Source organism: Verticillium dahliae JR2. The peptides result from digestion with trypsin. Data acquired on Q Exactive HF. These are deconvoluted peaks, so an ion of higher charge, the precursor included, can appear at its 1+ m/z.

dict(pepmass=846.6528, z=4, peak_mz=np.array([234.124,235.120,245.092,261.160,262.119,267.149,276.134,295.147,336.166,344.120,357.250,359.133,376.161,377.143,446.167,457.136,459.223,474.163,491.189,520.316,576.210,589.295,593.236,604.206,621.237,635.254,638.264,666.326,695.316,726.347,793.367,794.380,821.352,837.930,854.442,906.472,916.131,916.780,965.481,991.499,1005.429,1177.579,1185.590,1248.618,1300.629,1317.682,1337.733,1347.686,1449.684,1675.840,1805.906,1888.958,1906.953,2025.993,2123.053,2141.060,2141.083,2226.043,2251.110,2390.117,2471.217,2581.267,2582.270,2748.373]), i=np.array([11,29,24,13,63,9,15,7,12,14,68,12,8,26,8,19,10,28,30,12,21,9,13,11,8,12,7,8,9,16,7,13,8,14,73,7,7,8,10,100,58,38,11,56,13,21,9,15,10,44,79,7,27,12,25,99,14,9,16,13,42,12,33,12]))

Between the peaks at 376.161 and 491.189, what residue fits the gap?
They sit 115.028 apart, and that matches aspartate (D) (residue mass 115.027).

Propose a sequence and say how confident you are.
FNNDFFQTTQPHTPFDVVAWHGNYYPIK, 99%

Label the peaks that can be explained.
m/z 234.12: a2
m/z 235.12: internal-PH
m/z 245.09: b2-NH3
m/z 262.12: b2
m/z 267.15: internal-FF-CO
m/z 276.13: internal-FQ
m/z 295.15: internal-FF
m/z 336.17: internal-PHT
m/z 344.12: internal-NND
m/z 357.25: y3
m/z 359.13: b3-NH3
m/z 376.16: b3
m/z 377.14: internal-NDF
m/z 459.22: internal-QTTQ
m/z 474.16: b4-NH3
m/z 491.19: b4
m/z 520.32: y4
m/z 589.30: y9++
m/z 621.24: b5-NH3
m/z 638.26: b5
m/z 695.32: internal-PHTPFD
m/z 854.44: y7
m/z 991.50: y8
m/z 1177.58: y9
m/z 1185.59: y20++
m/z 1248.62: y10
m/z 1347.69: y11
m/z 1805.91: y15
m/z 1906.95: y16
m/z 2025.99: y17-H2O
m/z 2123.05: y18-H2O
m/z 2141.06: y18
m/z 2251.11: y19-H2O
m/z 2471.22: y21
m/z 2581.27: y22-H2O
m/z 2582.27: y22-NH3

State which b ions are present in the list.
b2, b3, b4 and b5.

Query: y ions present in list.
y3, y4, y7, y8, y9, y10, y11, y15, y16, y18, y20 and y21.

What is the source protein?
homogentisate 1,2-dioxygenase (BJF96_g32, A0AA44WT25), residues 266 to 293; number of other genes with the same peptide: 1.

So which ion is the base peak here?
The ion at m/z 991.499 is y8, corresponding to the last 8 residues (HGNYYPIK), charge 1+.